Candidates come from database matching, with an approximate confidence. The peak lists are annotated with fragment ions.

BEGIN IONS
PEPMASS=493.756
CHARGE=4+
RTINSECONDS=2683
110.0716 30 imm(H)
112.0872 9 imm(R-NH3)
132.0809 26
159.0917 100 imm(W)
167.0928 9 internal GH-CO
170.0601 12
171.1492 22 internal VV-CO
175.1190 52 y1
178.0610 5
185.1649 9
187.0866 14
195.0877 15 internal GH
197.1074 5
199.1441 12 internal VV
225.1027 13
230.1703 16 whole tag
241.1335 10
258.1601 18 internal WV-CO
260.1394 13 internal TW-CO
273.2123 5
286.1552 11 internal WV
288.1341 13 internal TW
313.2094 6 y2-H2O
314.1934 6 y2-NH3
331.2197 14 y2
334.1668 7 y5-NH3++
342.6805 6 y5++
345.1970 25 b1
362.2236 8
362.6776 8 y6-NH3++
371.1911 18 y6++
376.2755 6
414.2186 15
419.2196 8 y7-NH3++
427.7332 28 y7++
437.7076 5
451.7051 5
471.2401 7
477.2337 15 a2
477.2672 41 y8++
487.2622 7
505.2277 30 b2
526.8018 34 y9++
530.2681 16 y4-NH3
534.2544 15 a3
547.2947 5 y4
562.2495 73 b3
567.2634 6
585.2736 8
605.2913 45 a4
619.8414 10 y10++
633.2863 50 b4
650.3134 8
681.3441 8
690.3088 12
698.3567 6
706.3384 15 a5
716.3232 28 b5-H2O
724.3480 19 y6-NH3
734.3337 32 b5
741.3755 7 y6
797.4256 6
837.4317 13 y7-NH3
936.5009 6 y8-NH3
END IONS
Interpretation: (+229.16)-DC(+57.02)GATWVVLGHSERR
Estimated probability: 99%
Mods: a TMT 6/10/11-plex tag on the N-terminus and carbamidomethylation on C2
Protein's organism: Homo sapiens
Precursor neutral mass: 1970.995 Da
Order taken from the database: S12-E13

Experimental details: Species sampled: Homo sapiens. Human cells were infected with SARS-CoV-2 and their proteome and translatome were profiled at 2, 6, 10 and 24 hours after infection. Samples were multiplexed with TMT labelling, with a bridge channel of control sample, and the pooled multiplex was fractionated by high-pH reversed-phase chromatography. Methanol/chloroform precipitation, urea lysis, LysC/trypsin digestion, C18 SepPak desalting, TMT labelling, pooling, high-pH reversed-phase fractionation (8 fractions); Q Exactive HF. Proteins were cut into peptides with trypsin. Instrument and fragmentation method: Q Exactive HF, HCD.